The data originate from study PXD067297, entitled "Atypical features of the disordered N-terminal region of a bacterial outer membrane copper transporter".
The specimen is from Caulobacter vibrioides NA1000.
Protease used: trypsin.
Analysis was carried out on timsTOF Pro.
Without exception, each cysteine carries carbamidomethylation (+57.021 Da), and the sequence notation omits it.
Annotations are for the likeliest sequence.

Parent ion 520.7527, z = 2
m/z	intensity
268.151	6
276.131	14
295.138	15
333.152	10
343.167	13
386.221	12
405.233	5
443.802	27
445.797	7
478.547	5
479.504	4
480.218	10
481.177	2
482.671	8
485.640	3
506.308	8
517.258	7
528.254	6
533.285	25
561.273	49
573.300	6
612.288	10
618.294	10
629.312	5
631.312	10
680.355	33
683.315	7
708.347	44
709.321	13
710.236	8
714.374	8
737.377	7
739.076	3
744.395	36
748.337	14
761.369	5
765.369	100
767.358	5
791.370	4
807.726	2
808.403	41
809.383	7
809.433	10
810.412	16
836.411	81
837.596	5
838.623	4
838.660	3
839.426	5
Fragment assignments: 276.131 y2 | 333.152 y3 | 343.167 b3 | 480.218 y4 | 561.273 b5 | 708.347 b6 | 748.337 b7-17 | 765.369 b7 | 808.403 a8 | 836.411 b8
Plausible peptides: {"RADAFFGAW": 0.98}
Mods: none | Molecular formula: C50H65N13O12 | Calculated monoisotopic mass: 1039.4876 Da | Explained intensity: 51% | Backbone bonds with an ion: 5 of 8 | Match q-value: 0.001 | From protein: TonB dependent receptor (CCNA_03615, A0A0H3CDK2) | Taxon: Caulobacter vibrioides | Observed mass: 1039.491 Da